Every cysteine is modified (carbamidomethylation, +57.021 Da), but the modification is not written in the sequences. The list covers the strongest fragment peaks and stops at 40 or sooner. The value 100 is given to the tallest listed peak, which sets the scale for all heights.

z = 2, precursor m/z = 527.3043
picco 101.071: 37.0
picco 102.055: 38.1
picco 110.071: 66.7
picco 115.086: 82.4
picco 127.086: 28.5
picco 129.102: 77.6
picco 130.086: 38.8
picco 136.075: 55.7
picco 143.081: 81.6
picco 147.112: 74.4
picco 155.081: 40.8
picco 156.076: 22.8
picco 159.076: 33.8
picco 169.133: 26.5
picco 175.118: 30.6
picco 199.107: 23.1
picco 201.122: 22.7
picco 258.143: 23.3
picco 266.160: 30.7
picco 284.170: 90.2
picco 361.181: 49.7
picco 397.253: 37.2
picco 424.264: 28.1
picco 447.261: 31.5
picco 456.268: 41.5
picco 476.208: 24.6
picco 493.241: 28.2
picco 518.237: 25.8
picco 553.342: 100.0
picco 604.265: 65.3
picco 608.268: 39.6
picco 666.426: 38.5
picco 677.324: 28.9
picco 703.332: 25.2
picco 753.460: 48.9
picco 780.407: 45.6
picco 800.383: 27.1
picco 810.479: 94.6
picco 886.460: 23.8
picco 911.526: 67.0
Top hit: AATGSLGVIHK - 99%
Elemental formula: C46H80N14O14
Calculated monoisotopic mass: 1052.5978 Da
Intensity explained: 60%
Bond coverage: 8 of 10
Protein match: 26S proteasome non-ATPase regulatory subunit 1 (LOC116295565, A0A6P8I2Z3)
Position in protein: 416-426
Measured neutral mass: 1052.594 Da
Order not shown by the fragments: G7-V8
Fragment ions: y1 at 147.112, y2 at 284.170, y3 at 397.253, y5 at 553.342, y6 at 666.426, y7 at 753.460, y8 at 810.479, y9 at 911.526, y9(2+) at 456.268, b2 at 143.081, y1-H2O at 129.102, y1-NH3 at 130.086, y2-H2O at 266.160, y9-H2O(2+) at 447.261, a2 at 115.086, internal TG at 159.076, internal SL at 201.122, internal GSL at 258.143, imm H at 110.071

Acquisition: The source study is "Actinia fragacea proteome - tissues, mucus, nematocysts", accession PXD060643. Biological source: Actinia fragacea. Experimental condition: extract: SDT buffer protein extract, trypsin digest. The digestion used trypsin. Instrument = Q Exactive HF; fragmentation = HCD.